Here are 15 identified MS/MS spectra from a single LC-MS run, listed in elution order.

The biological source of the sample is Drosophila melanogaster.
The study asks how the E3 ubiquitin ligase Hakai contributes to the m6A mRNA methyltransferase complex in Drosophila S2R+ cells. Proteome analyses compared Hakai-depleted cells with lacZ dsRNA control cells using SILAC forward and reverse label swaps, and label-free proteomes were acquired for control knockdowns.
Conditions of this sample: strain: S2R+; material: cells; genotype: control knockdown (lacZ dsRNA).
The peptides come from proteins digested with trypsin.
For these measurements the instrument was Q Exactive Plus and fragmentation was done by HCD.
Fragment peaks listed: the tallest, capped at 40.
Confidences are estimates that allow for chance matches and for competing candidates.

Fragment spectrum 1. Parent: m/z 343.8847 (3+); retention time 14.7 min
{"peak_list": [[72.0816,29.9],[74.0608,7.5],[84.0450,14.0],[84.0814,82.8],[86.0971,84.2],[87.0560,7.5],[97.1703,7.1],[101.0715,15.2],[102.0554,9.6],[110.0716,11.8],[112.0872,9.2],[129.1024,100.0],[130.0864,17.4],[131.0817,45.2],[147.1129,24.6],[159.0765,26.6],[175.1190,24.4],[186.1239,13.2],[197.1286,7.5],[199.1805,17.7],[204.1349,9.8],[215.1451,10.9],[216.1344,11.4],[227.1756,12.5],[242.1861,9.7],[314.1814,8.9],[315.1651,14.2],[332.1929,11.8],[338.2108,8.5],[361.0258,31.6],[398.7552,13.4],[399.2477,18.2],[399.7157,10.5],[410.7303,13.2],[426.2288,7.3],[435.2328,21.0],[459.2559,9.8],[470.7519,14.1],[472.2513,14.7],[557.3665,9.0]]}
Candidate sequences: {"SKQIGQLKK": "85%", "none of these": "15%"}
Matched intensity: 47%; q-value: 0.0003
Fragment ions: y1 2+ = 74.0608 | immonium Q-NH3 = 84.0450 | immonium K-NH3 = 84.0814 | immonium L/I = 86.0971 | immonium Q = 101.0715 | y1-H2O = 129.1024 | y1-NH3 = 130.0864 | y1 = 147.1129 | b2 = 216.1344 | parent-NH3 3+ = 338.2108 | y7-NH3 2+ = 399.2477

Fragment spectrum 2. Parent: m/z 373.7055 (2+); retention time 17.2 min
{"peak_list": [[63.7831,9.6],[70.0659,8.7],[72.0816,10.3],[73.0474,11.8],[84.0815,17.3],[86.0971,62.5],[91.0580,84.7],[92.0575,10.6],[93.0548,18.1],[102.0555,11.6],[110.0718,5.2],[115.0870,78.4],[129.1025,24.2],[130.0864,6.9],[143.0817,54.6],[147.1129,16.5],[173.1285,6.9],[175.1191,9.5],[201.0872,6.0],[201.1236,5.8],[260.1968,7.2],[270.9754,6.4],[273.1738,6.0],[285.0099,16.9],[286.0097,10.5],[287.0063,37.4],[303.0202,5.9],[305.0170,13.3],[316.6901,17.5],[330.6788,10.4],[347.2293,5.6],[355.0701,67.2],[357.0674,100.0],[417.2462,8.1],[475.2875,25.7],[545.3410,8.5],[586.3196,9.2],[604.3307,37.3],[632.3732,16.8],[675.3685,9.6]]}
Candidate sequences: {"AAEGASIK": "99%"}
Matched intensity: 42%; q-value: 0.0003
Fragment ions: immonium K-NH3 = 84.0815 | immonium L/I = 86.0971 | immonium E = 102.0555 | a2 = 115.0870 | y1-H2O = 129.1025 | y1-NH3 = 130.0864 | b2 = 143.0817 | y1 = 147.1129 | y4-NH3 2+ = 201.1236 | y2 = 260.1968 | y3 = 347.2293 | y5 = 475.2875 | y6-H2O = 586.3196 | y6 = 604.3307 | y7 = 675.3685

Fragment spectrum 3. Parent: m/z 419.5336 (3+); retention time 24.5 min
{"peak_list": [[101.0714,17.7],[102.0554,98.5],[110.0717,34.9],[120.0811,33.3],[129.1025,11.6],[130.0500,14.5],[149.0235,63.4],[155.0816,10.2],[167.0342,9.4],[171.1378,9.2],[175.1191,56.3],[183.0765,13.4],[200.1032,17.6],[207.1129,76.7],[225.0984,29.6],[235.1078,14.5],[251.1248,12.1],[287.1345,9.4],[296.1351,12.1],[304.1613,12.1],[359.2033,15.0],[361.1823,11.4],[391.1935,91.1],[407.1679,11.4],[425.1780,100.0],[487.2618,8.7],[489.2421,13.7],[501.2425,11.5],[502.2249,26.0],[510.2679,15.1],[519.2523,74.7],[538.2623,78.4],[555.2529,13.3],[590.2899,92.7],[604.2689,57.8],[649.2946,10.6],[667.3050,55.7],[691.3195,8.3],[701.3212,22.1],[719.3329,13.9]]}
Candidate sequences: {"HSAELEAQSER": "99%"}
Matched intensity: 70%; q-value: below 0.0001
Fragment ions: immonium Q = 101.0714 | immonium E = 102.0554 | immonium H = 110.0717 | y1 = 175.1191 | int. AQ = 200.1032 | b2 = 225.0984 | y4-H2O 2+ = 251.1248 | y2-NH3 = 287.1345 | b3 = 296.1351 | y2 = 304.1613 | y3 = 391.1935 | b4-H2O = 407.1679 | b4 = 425.1780 | y4-H2O = 501.2425 | y4-NH3 = 502.2249 | a5 = 510.2679 | y4 = 519.2523 | b5 = 538.2623 | y5 = 590.2899 | b6-H2O = 649.2946 | b6 = 667.3050 | y6-H2O = 701.3212 | y6 = 719.3329

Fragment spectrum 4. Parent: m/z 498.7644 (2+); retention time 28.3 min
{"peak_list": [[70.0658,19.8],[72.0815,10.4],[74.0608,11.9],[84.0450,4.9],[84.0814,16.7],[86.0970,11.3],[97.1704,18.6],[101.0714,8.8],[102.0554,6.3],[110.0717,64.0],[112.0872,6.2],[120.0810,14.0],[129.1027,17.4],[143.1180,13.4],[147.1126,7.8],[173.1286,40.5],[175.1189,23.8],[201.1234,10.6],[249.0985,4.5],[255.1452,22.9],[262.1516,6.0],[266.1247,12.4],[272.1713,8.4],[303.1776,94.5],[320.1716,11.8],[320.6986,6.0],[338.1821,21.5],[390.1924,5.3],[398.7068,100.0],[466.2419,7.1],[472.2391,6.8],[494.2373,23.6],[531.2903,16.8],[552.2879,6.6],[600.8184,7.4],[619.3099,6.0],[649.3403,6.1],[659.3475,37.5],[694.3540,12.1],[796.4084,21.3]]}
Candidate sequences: {"SIHQLDQR": "99%"}
Matched intensity: 71%; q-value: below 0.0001
Fragment ions: immonium Q-NH3 = 84.0450 | immonium L/I = 86.0970 | immonium Q = 101.0714 | immonium H = 110.0717 | immonium R-NH3 = 112.0872 | a2 = 173.1286 | y1 = 175.1189 | b2 = 201.1234 | int. HQ = 266.1247 | y2 = 303.1776 | b3-H2O = 320.1716 | b3 = 338.1821 | y6-NH3 2+ = 390.1924 | y6 2+ = 398.7068 | b4 = 466.2419 | int. HQLD = 494.2373 | y4 = 531.2903 | y5 = 659.3475 | b6 = 694.3540 | y6 = 796.4084

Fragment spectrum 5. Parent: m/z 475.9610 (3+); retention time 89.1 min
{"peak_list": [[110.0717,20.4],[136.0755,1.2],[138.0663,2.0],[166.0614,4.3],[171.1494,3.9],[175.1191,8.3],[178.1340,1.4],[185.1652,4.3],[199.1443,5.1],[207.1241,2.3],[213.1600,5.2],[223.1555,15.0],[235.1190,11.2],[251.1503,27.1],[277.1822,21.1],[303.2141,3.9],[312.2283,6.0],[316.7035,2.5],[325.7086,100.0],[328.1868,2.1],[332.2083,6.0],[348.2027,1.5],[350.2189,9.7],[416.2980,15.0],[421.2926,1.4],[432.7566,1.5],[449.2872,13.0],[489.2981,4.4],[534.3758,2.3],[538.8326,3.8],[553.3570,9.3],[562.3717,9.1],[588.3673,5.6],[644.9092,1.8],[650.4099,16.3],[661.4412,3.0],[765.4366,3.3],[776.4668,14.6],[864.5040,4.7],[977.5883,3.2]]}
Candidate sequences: {"HLVVIVDPHIKR": "99%"}
Matched intensity: 97%; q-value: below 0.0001
Fragment ions: immonium H = 110.0717 | int. VV-CO = 171.1494 | y1 = 175.1191 | int. LV-CO = 185.1652 | int. VV = 199.1443 | int. PH-CO = 207.1241 | int. LV = 213.1600 | a2 = 223.1555 | int. PH = 235.1190 | b2 = 251.1503 | y4 2+ = 277.1822 | y2 = 303.2141 | int. LVV = 312.2283 | y5 2+ = 325.7086 | int. IVD = 328.1868 | b3-H2O = 332.2083 | int. PHI = 348.2027 | b3 = 350.2189 | y3 = 416.2980 | a4 = 421.2926 | y7 2+ = 432.7566 | b4 = 449.2872 | y8 2+ = 489.2981 | a5 = 534.3758 | y9 2+ = 538.8326 | y4 = 553.3570 | b5 = 562.3717 | y10 2+ = 588.3673 | y11 2+ = 644.9092 | y5 = 650.4099 | b6 = 661.4412 | y6 = 765.4366 | b7 = 776.4668 | y7 = 864.5040 | y8 = 977.5883

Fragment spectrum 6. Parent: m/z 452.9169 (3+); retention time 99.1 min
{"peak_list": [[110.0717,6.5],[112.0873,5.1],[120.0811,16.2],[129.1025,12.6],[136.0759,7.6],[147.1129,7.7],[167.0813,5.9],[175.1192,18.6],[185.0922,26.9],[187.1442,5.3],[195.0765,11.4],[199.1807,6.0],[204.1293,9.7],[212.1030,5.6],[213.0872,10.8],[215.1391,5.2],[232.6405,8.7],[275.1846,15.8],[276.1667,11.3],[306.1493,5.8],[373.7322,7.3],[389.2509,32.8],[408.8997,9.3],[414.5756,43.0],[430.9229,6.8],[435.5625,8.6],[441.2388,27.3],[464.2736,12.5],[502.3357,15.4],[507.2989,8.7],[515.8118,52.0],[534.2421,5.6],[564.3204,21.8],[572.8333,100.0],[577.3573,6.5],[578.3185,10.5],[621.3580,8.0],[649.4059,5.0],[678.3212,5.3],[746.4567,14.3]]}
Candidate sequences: {"DPNQRPFILTR": "99%"}
Matched intensity: 71%; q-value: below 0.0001
Fragment ions: immonium R-NH3 = 112.0873 | immonium F = 120.0811 | y1 = 175.1192 | a2 = 185.0922 | int. LT-CO = 187.1442 | b2-H2O = 195.0765 | int. PN = 212.1030 | b2 = 213.0872 | int. LT = 215.1391 | y2 = 276.1667 | b5 2+ = 306.1493 | y6 2+ = 373.7322 | y3 = 389.2509 | y10 3+ = 414.5756 | y4 = 502.3357 | y8-NH3 2+ = 507.2989 | y8 2+ = 515.8118 | y9-NH3 2+ = 564.3204 | y9 2+ = 572.8333 | y10 2+ = 621.3580 | y5 = 649.4059 | y6 = 746.4567

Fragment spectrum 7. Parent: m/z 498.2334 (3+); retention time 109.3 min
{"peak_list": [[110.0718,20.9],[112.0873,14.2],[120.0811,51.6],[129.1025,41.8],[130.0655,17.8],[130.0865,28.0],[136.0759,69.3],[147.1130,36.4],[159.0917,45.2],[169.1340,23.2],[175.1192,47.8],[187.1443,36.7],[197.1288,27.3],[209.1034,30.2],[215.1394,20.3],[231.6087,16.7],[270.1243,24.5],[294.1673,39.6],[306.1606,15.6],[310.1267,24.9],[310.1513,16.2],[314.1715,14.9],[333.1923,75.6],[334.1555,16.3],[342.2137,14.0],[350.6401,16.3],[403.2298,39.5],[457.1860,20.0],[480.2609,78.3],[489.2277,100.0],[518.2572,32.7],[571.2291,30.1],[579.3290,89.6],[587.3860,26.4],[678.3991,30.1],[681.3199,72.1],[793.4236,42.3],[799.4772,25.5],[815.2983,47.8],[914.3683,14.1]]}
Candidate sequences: {"AHTM(+15.99)NEDVVFWK": "99%"}
Matched intensity: 53%; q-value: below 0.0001
Fragment ions: immonium H = 110.0718 | immonium F = 120.0811 | y1-H2O = 129.1025 | y1-NH3 = 130.0865 | y1 = 147.1130 | immonium W = 159.0917 | b2 = 209.1034 | int. FW-CO = 306.1606 | b3 = 310.1513 | int. DVV = 314.1715 | y2 = 333.1923 | int. FW = 334.1555 | b6 2+ = 350.6401 | b4 = 457.1860 | y3 = 480.2609 | b5 = 571.2291 | y4 = 579.3290 | y5 = 678.3991 | y6 = 793.4236 | b7 = 815.2983 | b8 = 914.3683

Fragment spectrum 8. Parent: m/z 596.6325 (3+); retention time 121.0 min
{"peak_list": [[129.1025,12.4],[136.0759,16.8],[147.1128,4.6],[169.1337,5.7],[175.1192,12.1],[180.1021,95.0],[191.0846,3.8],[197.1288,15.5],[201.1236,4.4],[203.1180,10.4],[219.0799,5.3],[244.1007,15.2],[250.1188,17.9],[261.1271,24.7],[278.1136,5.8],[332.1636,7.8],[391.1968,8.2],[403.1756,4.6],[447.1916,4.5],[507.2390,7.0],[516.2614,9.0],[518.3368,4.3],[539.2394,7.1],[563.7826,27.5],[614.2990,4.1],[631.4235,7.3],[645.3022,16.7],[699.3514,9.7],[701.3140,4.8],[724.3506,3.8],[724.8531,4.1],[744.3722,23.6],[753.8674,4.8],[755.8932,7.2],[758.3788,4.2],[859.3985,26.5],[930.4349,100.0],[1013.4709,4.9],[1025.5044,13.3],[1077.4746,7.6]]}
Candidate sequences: {"NYLGLNAELVQNHM(+15.99)R": "90%"}
Matched intensity: 15%; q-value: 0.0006
Fragment ions: immonium Y = 136.0759 | y1 = 175.1192 | a2 = 250.1188 | b2 = 278.1136 | b3 = 391.1968 | y10 2+ = 614.2990 | y12 2+ = 699.3514 | y5 = 701.3140 | y13 2+ = 755.8932
Likely also present: LM(+15.99)ADVELC(+125.05)R (2+, m/z 595.78): b2 = 261.1271 | b3 = 332.1636 | y2 = 403.1756 | b4 = 447.1916 | y3 = 516.2614 | y4 = 645.3022 | y5 = 744.3722 | y6 = 859.3985 | y7 = 930.4349 | y8 = 1077.4746

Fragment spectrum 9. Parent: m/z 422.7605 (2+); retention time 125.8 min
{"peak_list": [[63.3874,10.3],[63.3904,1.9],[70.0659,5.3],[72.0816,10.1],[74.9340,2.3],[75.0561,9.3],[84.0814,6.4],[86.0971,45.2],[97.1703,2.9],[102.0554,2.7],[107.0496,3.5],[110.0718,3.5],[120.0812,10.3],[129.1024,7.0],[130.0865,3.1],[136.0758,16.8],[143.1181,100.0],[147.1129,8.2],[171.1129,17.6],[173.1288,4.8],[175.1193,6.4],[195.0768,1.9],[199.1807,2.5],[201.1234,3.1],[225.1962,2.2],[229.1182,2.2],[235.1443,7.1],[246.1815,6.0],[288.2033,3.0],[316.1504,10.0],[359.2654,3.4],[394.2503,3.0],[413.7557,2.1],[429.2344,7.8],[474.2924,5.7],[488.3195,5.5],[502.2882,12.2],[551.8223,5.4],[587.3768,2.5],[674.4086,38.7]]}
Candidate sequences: {"GISLDLVK": "99%"}
Matched intensity: 71%; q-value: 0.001
Fragment ions: immonium V = 72.0816 | immonium K-NH3 = 84.0814 | immonium L/I = 86.0971 | y1-H2O = 129.1024 | y1-NH3 = 130.0865 | a2 = 143.1181 | y1 = 147.1129 | b2 = 171.1129 | int. IS-CO = 173.1288 | int. IS = 201.1234 | int. LD = 229.1182 | y2 = 246.1815 | int. SLD = 316.1504 | y3 = 359.2654 | y7 2+ = 394.2503 | parent-H2O 2+ = 413.7557 | int. ISLD = 429.2344 | y4 = 474.2924 | y5 = 587.3768 | y6 = 674.4086

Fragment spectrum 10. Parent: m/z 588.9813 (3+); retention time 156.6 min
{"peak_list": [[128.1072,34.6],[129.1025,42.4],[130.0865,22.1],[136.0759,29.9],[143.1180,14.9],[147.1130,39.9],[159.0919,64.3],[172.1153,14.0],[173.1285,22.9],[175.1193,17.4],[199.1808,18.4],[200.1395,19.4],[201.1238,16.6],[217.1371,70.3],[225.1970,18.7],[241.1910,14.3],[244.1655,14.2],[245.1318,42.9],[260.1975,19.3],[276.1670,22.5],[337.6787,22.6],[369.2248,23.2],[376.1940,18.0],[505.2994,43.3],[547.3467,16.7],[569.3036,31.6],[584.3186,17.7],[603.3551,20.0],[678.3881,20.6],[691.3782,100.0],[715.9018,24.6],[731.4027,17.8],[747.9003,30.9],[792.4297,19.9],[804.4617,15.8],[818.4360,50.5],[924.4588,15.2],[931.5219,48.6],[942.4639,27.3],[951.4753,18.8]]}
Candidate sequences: {"KVDFLAGNQNMSSLLK": "90%"}
Matched intensity: 18%; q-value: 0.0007
Fragment ions: y1-H2O = 129.1025 | y1-NH3 = 130.0865 | y1 = 147.1130 | y2 = 260.1975 | y5 = 547.3467 | b5 = 603.3551 | y6 = 678.3881 | y7 = 792.4297

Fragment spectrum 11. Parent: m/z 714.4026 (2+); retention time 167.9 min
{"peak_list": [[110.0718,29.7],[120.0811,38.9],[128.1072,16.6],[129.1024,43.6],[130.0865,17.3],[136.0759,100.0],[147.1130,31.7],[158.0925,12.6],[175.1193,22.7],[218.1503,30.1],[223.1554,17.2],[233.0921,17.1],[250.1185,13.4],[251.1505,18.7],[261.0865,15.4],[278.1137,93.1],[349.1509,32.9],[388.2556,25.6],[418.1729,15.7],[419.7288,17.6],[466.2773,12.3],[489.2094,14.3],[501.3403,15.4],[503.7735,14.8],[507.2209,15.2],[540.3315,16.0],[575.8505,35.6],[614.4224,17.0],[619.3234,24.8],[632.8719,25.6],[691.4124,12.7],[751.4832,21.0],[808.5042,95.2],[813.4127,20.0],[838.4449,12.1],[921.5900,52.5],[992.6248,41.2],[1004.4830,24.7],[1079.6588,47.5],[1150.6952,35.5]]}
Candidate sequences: {"YNASAIGHLLGLAK": "99%"}
Matched intensity: 79%; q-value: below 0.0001
Fragment ions: immonium H = 110.0718 | y1-H2O = 129.1024 | y1-NH3 = 130.0865 | immonium Y = 136.0759 | y1 = 147.1130 | y2 = 218.1503 | int. HL-CO = 223.1554 | a2 = 250.1185 | int. HL = 251.1505 | b2-NH3 = 261.0865 | b2 = 278.1137 | b3 = 349.1509 | y4 = 388.2556 | b4-H2O = 418.1729 | b5-H2O = 489.2094 | y5 = 501.3403 | b5 = 507.2209 | y11 2+ = 540.3315 | y12 2+ = 575.8505 | y6 = 614.4224 | y13 2+ = 632.8719 | y7 = 751.4832 | y8 = 808.5042 | y9 = 921.5900 | y10 = 992.6248 | y11 = 1079.6588 | y12 = 1150.6952

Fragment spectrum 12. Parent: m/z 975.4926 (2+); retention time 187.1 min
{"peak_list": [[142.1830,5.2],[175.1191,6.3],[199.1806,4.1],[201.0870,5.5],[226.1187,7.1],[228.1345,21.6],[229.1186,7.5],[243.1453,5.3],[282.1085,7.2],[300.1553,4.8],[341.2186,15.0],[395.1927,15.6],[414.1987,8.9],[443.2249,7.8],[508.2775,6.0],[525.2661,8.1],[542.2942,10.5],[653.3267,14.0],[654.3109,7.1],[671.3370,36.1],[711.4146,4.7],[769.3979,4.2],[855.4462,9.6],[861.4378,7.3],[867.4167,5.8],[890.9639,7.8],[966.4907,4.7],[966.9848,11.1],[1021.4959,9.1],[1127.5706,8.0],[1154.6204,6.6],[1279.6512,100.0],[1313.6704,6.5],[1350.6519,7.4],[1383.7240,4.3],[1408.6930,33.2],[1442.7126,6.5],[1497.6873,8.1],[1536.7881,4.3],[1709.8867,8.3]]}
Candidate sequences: {"IDANKEPTTLFC(+125.05)FAVR": "90%"}
Matched intensity: 61%; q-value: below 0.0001
Fragment ions: y1 = 175.1191 | b2 = 229.1186 | int. NK = 243.1453 | b3 = 300.1553 | b4 = 414.1987 | int. ANKE = 443.2249 | b5-NH3 = 525.2661 | b5 = 542.2942 | b6-H2O = 653.3267 | b6-NH3 = 654.3109 | b6 = 671.3370 | y14 2+ = 861.4378 | y6 = 867.4167 | parent-H2O 2+ = 966.4907 | parent-NH3 2+ = 966.9848 | y10 = 1279.6512 | y11 = 1408.6930 | y12 = 1536.7881
Likely also present: VQLIM(+15.99)TDLGNAEDQIFK (2+, m/z 976.00): b2 = 228.1345 | b3 = 341.2186 | y9 = 1021.4959 | y12 = 1350.6519 | y13 = 1497.6873

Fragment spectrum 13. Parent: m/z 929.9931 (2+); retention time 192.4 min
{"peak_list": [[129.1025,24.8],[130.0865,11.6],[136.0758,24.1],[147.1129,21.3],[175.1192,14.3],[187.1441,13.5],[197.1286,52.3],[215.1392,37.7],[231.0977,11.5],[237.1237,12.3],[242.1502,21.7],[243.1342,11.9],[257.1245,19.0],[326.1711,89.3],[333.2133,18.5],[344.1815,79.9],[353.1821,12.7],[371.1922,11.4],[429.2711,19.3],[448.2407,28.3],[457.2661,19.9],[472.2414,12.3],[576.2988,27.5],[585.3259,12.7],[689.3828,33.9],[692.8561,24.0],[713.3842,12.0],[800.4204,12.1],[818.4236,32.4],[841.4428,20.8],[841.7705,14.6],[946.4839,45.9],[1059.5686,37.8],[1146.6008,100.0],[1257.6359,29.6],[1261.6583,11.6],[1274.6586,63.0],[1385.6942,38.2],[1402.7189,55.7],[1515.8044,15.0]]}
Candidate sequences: {"LTEIQQSLQELQDSVK": "99%"}
Matched intensity: 92%; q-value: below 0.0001
Fragment ions: y1-H2O = 129.1025 | y1-NH3 = 130.0865 | y1 = 147.1129 | a2 = 187.1441 | b2-H2O = 197.1286 | b2 = 215.1392 | int. TE = 231.0977 | int. IQ = 242.1502 | int. EI = 243.1342 | int. QQ = 257.1245 | b3-H2O = 326.1711 | y3 = 333.2133 | b3 = 344.1815 | int. EIQ-H2O = 353.1821 | int. EIQ = 371.1922 | a4 = 429.2711 | y4 = 448.2407 | b4 = 457.2661 | int. TEIQ = 472.2414 | y5 = 576.2988 | b5 = 585.3259 | y6 = 689.3828 | y12-H2O 2+ = 692.8561 | b6 = 713.3842 | b7 = 800.4204 | y7 = 818.4236 | y8 = 946.4839 | y9 = 1059.5686 | y10 = 1146.6008 | y11-NH3 = 1257.6359 | y11 = 1274.6586 | y12-NH3 = 1385.6942 | y12 = 1402.7189 | y13 = 1515.8044

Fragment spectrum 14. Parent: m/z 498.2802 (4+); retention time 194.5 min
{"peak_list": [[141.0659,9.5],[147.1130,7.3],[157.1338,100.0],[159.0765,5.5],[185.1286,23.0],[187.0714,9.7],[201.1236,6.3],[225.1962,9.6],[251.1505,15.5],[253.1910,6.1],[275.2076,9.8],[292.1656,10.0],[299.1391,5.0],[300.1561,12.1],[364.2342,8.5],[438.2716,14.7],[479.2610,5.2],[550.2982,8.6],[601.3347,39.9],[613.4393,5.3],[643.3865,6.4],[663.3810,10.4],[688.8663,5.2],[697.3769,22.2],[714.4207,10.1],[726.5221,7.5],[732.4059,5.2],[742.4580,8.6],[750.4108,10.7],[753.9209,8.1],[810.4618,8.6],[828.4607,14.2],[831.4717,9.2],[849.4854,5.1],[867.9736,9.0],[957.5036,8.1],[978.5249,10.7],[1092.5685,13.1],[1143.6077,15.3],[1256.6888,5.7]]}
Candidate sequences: {"AIADLIHLSVENIYYKK": "99%"}
Matched intensity: 74%; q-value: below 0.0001
Fragment ions: y1 = 147.1130 | a2 = 157.1338 | int. AD-CO = 159.0765 | b2 = 185.1286 | int. AD = 187.0714 | int. LS = 201.1236 | int. IH = 251.1505 | y2 = 275.2076 | int. YK = 292.1656 | int. IAD = 300.1561 | int. LIH = 364.2342 | y3 = 438.2716 | y7 2+ = 479.2610 | y4 = 601.3347 | y11-NH3 2+ = 688.8663 | y11 2+ = 697.3769 | y5 = 714.4207 | y12 2+ = 753.9209 | y13 2+ = 810.4618 | y6 = 828.4607 | y14 2+ = 867.9736 | y7 = 957.5036 | y9 = 1143.6077 | y10 = 1256.6888

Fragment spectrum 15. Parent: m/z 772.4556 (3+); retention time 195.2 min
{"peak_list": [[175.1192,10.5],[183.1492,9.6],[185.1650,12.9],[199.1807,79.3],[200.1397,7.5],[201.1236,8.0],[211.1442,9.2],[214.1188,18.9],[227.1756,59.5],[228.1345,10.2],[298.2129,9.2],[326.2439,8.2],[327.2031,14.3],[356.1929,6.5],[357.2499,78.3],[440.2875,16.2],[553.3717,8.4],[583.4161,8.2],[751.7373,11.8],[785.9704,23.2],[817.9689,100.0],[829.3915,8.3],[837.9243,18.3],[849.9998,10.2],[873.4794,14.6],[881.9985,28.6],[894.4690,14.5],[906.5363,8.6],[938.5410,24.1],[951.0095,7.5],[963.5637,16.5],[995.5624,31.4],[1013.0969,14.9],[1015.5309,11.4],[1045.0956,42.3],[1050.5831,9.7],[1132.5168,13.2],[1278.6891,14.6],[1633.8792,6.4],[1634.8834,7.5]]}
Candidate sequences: {"LIVNLQPM(+15.99)PLRPAASDLIPIK": "90%"}
Matched intensity: 80%; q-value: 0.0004
Fragment ions: int. PL-CO = 183.1492 | a2 = 199.1807 | int. NL-CO = 200.1397 | int. PL = 211.1442 | int. VN = 214.1188 | b2 = 227.1756 | int. NL = 228.1345 | b3 = 326.2439 | int. IVN = 327.2031 | int. NLQ = 356.1929 | y3 = 357.2499 | b4 = 440.2875 | b5 = 553.3717 | y5 = 583.4161 | y15-CH4SO 2+ = 785.9704 | y15 2+ = 817.9689 | y16-CH4SO 2+ = 849.9998 | y16-NH3 2+ = 873.4794 | y16 2+ = 881.9985 | y17-CH4SO 2+ = 906.5363 | y17 2+ = 938.5410 | y18-CH4SO 2+ = 963.5637 | y18 2+ = 995.5624 | y19-CH4SO 2+ = 1013.0969 | y19 2+ = 1045.0956